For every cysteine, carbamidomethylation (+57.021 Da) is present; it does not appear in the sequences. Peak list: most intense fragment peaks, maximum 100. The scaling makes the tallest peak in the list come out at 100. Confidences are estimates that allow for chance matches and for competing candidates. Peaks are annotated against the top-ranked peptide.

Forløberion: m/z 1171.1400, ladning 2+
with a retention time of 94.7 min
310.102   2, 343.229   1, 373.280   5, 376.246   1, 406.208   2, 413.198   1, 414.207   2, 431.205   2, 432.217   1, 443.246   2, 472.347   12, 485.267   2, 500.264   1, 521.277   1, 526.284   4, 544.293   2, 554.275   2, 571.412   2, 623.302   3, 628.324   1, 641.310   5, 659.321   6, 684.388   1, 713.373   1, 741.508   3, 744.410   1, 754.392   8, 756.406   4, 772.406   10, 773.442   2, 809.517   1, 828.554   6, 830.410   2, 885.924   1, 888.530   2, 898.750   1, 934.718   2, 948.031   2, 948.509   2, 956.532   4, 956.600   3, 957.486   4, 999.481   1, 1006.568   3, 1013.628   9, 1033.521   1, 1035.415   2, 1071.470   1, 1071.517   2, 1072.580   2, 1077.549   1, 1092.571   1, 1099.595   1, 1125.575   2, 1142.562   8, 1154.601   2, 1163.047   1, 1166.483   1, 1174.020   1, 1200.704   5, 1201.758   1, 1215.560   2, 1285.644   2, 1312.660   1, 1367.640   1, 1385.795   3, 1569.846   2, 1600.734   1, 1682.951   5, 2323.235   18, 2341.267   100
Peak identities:
y3 +LLK: 373.280
y4 +V: 472.347
y5 +V: 571.412
y7 +GI: 741.508
y8 +S: 828.554
y9 +Q: 956.600
y10 +G: 1013.628
y15: 1569.846
y16 +L: 1682.951
y19(2+) +TLD: 1006.568
b4: 431.205
b5 +L: 544.293
b6 +D: 659.321
b7 +L: 772.406
b9 +GQ: 957.486
b10 +N: 1071.517
b11 +A: 1142.562
b15: 1600.734
y13-NH3(2+): 684.388
b4-H2O: 413.198
b5-H2O: 526.284
b6-H2O: 641.310
b7-H2O: 754.392
b13-H2O: 1367.640
a7: 744.410
prec: 2341.267
int TLDL: 443.246
Best match: SLETLDLGQNAWGQSGIVVLLK (secure)
Modified residues: none
Matched intensity: 69%
Bonds covered: 15 of 21
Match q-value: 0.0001
Protein match: NACHT domain-containing protein (LOC100301263, G3N2C1)
Species: Bos taurus
Precursor neutral mass: 2340.265 Da
Order taken from the database: S1-E3, G8-Q9, G16-I17, L20-K22

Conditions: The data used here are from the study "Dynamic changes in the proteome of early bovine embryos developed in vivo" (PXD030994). This sample is of Bos taurus origin. The study follows proteome changes across preimplantation development of bovine embryos produced in vivo in superovulated, inseminated donor cows. Pools of embryos at successive stages (8-12 cell, morula, compact morula, blastocyst in these runs) were compared by label-free spectral counting, with pairwise comparisons between consecutive stages. The protein sample was treated with trypsin for digestion. The instrument in this experiment was timsTOF Pro.